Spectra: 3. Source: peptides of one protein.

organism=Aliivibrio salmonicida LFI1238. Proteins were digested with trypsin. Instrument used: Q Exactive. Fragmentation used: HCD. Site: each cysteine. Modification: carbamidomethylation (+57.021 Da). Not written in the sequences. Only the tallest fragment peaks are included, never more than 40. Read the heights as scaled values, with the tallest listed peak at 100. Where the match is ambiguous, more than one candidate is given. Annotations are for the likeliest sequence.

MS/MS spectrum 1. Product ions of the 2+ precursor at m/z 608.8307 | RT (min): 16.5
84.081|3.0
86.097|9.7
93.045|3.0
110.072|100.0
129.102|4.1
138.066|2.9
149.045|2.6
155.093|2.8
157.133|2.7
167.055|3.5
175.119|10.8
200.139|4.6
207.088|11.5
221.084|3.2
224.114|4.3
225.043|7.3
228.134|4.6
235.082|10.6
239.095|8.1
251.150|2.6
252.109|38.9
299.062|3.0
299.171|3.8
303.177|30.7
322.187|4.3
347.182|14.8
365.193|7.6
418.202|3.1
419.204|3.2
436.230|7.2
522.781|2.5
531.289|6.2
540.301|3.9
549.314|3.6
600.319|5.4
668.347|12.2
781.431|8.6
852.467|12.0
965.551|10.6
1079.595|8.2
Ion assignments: y1 +R 175.119, y3 +GA 303.177, y4 +D 418.202, y5 +L 531.289, y6 +H 668.347, y7 +L 781.431, y8 +A 852.467, y9 +L 965.551, y10 +N 1079.595, y10 2+ 540.301, b2 +HN 252.109, b3 +L 365.193, b4 +A 436.230, b5 +L 549.314, b2-NH3 235.082, b3-H2O 347.182, b4-NH3 419.204, a2 224.114, precursor-NH3 2+ 600.319, NL-CO internal 200.139, NL internal 228.134, LH internal 251.150, NLA internal 299.171, ALH internal 322.187, imm L/I 86.097, imm H 110.072
Putative peptide: HNLALHLDGAR, probability 0.99

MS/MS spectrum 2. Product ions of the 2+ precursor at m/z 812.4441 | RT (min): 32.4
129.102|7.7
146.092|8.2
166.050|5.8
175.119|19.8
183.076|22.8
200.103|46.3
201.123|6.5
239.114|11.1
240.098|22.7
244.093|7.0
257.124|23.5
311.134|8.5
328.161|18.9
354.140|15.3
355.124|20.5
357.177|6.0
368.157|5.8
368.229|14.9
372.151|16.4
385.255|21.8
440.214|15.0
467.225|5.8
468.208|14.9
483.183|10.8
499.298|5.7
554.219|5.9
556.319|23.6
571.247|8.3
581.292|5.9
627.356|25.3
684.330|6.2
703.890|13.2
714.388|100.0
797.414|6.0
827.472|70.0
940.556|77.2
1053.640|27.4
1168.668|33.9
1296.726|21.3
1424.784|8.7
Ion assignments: y1 +R 175.119, y3 +PI 385.255, y4 +N 499.298, y5 +G 556.319, y6 +A 627.356, y7 +S 714.388, y8 +I 827.472, y9 +L 940.556, y10 +I 1053.640, y11 +D 1168.668, y12 +Q 1296.726, y13 +Q 1424.784, b2 +AQ 200.103, b3 +Q 328.161, b5 +QD 571.247, b6 +I 684.330, b7 +L 797.414, y3-NH3 368.229, y13-H2O 2+ 703.890, b2-NH3 183.076, b3-NH3 311.134, b5-NH3 554.219, IS internal 201.123, QD internal 244.093, QQ internal 257.124, QDI internal 357.177, QQD internal 372.151
Putative peptide: AQQQDILISAGNPIR, probability 0.99

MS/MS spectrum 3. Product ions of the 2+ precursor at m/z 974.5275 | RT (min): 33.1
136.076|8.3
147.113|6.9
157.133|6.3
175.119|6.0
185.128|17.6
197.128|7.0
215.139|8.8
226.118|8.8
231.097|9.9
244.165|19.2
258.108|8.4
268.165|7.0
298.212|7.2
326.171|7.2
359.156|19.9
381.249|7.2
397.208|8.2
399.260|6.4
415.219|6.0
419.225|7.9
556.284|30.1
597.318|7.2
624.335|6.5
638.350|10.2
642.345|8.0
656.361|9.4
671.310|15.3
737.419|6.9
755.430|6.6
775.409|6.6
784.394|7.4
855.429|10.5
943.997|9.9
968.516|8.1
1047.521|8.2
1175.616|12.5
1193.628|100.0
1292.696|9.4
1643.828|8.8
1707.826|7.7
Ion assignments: y1 +K 147.113, y4 +SNA 419.225, y5 +H 556.284, y6 +D 671.310, y7 +I 784.394, y8 +A 855.429, y9 +L 968.516, y11 +PQ 1193.628, y11 2+ 597.318, y12 +V 1292.696, y14 2+ +EQ 775.409, b2 +LA 185.128, b3 +L 298.212, b4 +T 399.260, b6 +EQ 656.361, b7 +V 755.430, y11-H2O 1175.616, b4-H2O 381.249, b6-H2O 638.350, b7-H2O 737.419, a2 157.133, VP internal 197.128, LT internal 215.139, PQ internal 226.118, TE internal 231.097, EQ internal 258.108, TEQ internal 359.156, ALTE internal 415.219
Putative peptide: LALTEQVPQLAIDHSNAK, probability 0.99

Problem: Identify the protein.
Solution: L-allo-threonine aldolase (gly, B6ERK3).

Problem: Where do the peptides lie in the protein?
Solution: HNLALHLDGAR (192-202), LALTEQVPQLAIDHSNAK (273-290), AQQQDILISAGNPIR (331-345).

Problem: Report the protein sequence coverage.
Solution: The peptides include 44 of the 366 residues of the protein (12%).